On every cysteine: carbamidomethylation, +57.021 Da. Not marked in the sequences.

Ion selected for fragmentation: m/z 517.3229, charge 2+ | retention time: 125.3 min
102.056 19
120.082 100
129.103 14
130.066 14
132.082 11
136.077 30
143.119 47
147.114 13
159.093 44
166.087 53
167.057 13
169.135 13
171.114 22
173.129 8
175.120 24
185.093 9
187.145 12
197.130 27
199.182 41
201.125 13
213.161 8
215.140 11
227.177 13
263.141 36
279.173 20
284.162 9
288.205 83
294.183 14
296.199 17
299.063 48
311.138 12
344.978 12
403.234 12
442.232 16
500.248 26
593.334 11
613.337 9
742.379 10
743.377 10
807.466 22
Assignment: ILTLAEVFK 0.99
Molecular formula: C50H84N10O13 | Precursor error: +9.0 ppm | Matched intensity: 27% | Species: Candida albicans | Stretches of unproven order: T3-L4, A5-V7
Interpreted peaks:
102.056 19 E immonium
120.082 100 F immonium
129.103 14 y1-H2O
130.066 14 ?
132.082 11 ?
136.077 30 ?
143.119 47 ?
147.114 13 y1
159.093 44 ?
166.087 53 ?
167.057 13 ?
169.135 13 ?
171.114 22 ?
173.129 8 ?
175.120 24 ?
185.093 9 ?
187.145 12 ?
197.130 27 ?
199.182 41 a2
201.125 13 ?
213.161 8 ?
215.140 11 ?
227.177 13 b2
263.141 36 ?
279.173 20 ?
284.162 9 ?
288.205 83 ?
294.183 14 y2
296.199 17 ?
299.063 48 ?
311.138 12 ?
344.978 12 ?
403.234 12 ?
442.232 16 ?
500.248 26 ?
593.334 11 y5
613.337 9 ?
742.379 10 ?
743.377 10 ?
807.466 22 y7

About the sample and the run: Sample origin: Candida albicans. The sample: material: isolated mitochondria; extract: FASP trypsin digest. Digestion protease: trypsin. The instrument in this experiment was LTQ Orbitrap Elite; ions were fragmented by HCD.